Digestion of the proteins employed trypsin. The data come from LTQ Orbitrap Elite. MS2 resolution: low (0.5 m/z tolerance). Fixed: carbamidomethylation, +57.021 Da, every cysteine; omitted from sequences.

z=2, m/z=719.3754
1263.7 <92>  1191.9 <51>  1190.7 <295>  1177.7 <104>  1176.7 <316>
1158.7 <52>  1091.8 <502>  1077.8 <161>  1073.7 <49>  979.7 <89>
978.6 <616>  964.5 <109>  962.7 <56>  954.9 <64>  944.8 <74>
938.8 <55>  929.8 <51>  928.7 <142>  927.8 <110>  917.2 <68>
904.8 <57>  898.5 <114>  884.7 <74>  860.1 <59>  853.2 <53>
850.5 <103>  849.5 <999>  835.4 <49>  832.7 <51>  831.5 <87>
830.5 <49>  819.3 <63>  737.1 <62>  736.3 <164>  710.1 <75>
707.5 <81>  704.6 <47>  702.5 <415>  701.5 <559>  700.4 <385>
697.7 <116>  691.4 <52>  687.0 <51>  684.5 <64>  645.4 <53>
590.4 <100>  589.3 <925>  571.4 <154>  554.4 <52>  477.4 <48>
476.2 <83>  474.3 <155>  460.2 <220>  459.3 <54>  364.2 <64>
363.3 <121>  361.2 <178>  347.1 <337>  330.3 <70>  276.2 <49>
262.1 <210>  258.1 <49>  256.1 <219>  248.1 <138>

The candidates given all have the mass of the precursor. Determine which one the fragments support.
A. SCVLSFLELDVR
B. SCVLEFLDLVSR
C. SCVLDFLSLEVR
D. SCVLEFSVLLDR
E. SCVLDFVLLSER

Option B. The matched b and y ions number 7 for A, 17 for B, 8 for C, 11 for D and 7 for E.

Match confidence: 0.99
Ion assignments: y7 at 849.5, y5 or b5 at 589.3, y8 at 978.6, y9 at 1091.8, y6 at 702.5, b3 at 347.1, b10 at 1176.7, y10 at 1190.7, b4 at 460.2, y2 at 262.1, y3 at 361.2, b6 at 736.3, y4 at 474.3, y5-18 or b5-18 at 571.4, b2 at 248.1, b8 at 964.5, b10 iso1 at 1177.7, y7 iso1 at 850.5, b11 at 1263.7, y8 iso1 at 979.7, b7-18 or y7-18 at 831.5, y6-18 at 684.5, b10-18 at 1158.7, y10 iso1 at 1191.9, y9-18 at 1073.7